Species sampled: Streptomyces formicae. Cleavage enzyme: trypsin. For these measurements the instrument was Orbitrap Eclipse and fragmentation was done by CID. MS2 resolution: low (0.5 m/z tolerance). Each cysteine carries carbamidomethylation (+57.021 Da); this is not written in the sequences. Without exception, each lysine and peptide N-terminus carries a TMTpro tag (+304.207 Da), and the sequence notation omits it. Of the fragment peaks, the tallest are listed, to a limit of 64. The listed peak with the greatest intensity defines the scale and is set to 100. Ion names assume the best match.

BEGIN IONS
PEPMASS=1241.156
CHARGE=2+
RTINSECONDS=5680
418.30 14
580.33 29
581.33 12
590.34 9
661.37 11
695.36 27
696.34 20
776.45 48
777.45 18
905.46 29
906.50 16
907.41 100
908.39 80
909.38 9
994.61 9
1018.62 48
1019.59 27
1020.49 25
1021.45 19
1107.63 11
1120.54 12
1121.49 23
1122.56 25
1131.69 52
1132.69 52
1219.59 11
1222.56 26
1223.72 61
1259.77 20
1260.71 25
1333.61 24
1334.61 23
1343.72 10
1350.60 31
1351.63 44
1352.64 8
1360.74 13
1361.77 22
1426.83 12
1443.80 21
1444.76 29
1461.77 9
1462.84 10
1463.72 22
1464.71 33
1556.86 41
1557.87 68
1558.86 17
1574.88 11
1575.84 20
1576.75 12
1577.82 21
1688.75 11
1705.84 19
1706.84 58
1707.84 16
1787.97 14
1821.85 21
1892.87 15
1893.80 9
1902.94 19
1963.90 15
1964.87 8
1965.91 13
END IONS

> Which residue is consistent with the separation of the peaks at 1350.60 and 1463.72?
Observed 113.12, residue mass 113.08, matched to leucine or isoleucine (L/I).

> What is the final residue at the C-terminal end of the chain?
R, that is, arginine.

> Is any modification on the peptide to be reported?
Negative.

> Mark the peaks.
418.30 = b1 | 580.33 = y4 | 581.33 = y4+i | 590.34 = b3 | 661.37 = b4 | 695.36 = y5 | 776.45 = b5 | 777.45 = b5+i | 905.46 = b6 | 906.50 = b6+i | 907.41 = y7 | 1018.62 = b7 | 1019.59 = b7+i | 1020.49 = y8 | 1021.45 = y8+i | 1121.49 = y9 | 1131.69 = b8 | 1222.56 = y10 | 1259.77 = b9 | 1333.61 = y11-NH3 | 1334.61 = y11-NH3+i | 1343.72 = b10-NH3 | 1350.60 = y11 | 1360.74 = b10 | 1443.80 = b11-H2O | 1444.76 = b11-NH3 | 1461.77 = b11 | 1462.84 = b11+i | 1463.72 = y12 | 1556.86 = b12-H2O | 1557.87 = b12-NH3 | 1558.86 = b12-NH3+i | 1574.88 = b12 | 1705.84 = y14

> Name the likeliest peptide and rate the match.
ITAADELIQTTLPDDEYLR
Certainty: secure

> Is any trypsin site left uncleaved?
The peptide contains none.

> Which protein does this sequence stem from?
NAD-specific glutamate dehydrogenase, large form (KY5_3163c, A0A291Q8Z4), residues 1320 to 1338.

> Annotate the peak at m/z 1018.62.
The peak at m/z 1018.62 is the ion b7, which here means the first 7 residues (ITAADEL), charge 1+.

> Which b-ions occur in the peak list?
b1, b3, b4, b5, b6, b7, b8, b9, b10, b11 and b12.